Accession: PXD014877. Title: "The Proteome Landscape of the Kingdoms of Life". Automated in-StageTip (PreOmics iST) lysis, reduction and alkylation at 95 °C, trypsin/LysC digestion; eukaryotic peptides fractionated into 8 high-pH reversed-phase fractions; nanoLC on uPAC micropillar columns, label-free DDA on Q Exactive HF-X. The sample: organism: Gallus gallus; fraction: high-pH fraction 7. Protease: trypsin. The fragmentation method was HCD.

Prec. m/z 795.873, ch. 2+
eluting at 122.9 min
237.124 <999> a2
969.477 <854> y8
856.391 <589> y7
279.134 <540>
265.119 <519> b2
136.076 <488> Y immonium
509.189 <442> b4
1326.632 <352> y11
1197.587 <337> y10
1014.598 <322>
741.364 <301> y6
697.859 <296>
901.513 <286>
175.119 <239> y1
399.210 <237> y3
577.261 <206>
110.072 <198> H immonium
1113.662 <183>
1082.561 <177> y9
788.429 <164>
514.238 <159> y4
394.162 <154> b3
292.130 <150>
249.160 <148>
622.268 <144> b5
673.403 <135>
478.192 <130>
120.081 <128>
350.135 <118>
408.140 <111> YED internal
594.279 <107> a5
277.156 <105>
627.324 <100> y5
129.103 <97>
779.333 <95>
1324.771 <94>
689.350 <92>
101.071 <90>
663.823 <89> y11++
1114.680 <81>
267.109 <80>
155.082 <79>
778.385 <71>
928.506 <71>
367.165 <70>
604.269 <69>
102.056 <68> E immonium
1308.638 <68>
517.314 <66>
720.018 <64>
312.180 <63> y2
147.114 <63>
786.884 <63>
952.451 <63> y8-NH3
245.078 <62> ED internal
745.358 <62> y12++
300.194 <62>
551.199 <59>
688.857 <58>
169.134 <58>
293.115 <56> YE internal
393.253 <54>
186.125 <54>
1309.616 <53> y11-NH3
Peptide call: TYEDILDNLDSHR (99%)
Modified residues: none; Calculated monoisotopic mass: 1589.7322 Da; Explained intensity: 61%; Protein's organism: Gallus gallus; Observed mass: 1589.731 Da; Order not shown by the fragments: none